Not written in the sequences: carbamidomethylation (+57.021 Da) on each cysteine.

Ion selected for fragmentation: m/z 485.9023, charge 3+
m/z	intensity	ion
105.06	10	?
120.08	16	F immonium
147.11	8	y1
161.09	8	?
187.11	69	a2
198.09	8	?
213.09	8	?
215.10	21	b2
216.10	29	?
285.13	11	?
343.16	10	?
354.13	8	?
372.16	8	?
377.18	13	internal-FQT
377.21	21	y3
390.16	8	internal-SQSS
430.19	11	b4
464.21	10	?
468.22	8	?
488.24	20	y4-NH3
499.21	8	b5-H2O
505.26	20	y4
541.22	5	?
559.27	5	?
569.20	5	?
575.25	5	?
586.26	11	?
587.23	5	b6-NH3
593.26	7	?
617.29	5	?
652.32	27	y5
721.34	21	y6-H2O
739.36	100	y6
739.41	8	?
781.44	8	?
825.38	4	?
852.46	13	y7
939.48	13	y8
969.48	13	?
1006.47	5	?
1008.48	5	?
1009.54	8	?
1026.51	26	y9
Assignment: DVSQSSISFQTEK, 0.99
Molecular formula: C61H98N16O25
Calculated mass: 1454.6889 Da
Error: -2.6 ppm
Explained intensity: 66%
Cleavages seen: 9 of 12
Order taken from the database: D1-V2, S3-Q4, T11-E12

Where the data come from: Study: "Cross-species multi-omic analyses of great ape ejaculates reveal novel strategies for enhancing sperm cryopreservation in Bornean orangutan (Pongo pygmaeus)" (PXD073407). The study's record names Pan troglodytes and Pongo pygmaeus. Conditions of this sample: material: seminal plasma. Cleaved with trypsin. The peptides were measured on Orbitrap Fusion.